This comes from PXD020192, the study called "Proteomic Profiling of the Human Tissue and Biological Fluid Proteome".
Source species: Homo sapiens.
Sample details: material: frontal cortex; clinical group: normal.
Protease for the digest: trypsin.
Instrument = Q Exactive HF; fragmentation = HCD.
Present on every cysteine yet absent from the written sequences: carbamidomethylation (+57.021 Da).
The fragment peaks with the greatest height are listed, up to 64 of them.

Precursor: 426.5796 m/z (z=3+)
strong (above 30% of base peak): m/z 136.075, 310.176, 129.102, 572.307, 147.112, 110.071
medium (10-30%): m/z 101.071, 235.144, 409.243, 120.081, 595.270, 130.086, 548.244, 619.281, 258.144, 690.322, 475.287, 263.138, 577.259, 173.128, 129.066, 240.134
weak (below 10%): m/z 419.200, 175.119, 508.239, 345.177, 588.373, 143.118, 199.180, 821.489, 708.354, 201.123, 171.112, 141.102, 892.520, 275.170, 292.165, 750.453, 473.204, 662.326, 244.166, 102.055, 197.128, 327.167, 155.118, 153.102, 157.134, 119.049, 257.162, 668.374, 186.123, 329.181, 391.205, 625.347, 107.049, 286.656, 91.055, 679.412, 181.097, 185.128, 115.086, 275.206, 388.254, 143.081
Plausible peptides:
  GAGSIAAATGFVKK: 0.95
PTMs: none
Calculated mass: 1276.7139 Da
Precursor mass error: +2.4 ppm
Cleavages seen: 7 of 13
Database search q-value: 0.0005
Protein's organism: Homo sapiens
Measured neutral mass: 1276.717 Da
Residues the ladder does not order: G1-A2, G3-I5, T9-V12
Peak identities:
101.071: a2
120.081: imm. F
129.066: b2
129.102: y1-H2O
130.086: y1-NH3
147.112: y1
275.206: y2
679.412: y6
750.453: y7
821.489: y8
892.520: y9